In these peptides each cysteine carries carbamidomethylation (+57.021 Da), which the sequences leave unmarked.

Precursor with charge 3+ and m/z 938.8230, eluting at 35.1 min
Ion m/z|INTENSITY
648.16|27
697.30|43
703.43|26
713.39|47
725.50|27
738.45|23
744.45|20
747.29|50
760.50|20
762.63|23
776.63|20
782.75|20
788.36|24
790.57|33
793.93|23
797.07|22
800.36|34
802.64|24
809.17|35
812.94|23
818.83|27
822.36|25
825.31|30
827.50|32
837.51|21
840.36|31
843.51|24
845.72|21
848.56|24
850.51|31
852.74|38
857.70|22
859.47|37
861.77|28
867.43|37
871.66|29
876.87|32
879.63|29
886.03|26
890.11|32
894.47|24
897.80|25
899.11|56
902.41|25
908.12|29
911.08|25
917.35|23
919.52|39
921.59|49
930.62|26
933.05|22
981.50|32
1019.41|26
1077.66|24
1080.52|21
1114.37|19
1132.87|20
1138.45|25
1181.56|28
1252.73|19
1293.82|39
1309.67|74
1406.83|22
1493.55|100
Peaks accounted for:
m/z 738.45: y6
m/z 981.50: y8
m/z 1080.52: y9
m/z 1181.56: y10
m/z 1252.73: y11
m/z 1309.67: y12
m/z 818.83: y15^2
m/z 713.39: b6
m/z 867.43: b8
m/z 1077.66: b10
m/z 1293.82: b12
m/z 1406.83: b13
m/z 744.45: b14-18^2 or y21^3
m/z 933.05: precursor-18^3
Candidate: LRPMSQPGPLTDLVGATVDQHESLPR 90%
Modified residues: none
Molecular formula: C121H200N36O39S
Monoisotopic mass: 2813.4494 Da
Explained intensity: 23%
Backbone bonds with an ion: 12 of 25
Neutral mass: 2813.447 Da
Order taken from the database: L1-Q6, P7-G8, P9-L10, D19-Q20, H21-R26

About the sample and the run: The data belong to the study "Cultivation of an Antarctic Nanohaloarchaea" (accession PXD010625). Conditions of this sample: run type: fraction series; organism: Candidatus Nanohaloarchaeum antarcticus with Halorubrum lacusprofundi (enrichment co-culture); material: cells (whole cell protein extract); extract: SDS-PAGE gel slice, in-gel trypsin digest; fraction: gel slice 95-175 kDa. Digestion of the proteins employed trypsin. Acquired on Orbitrap Fusion Lumos. Fragment tolerance: 0.5 m/z.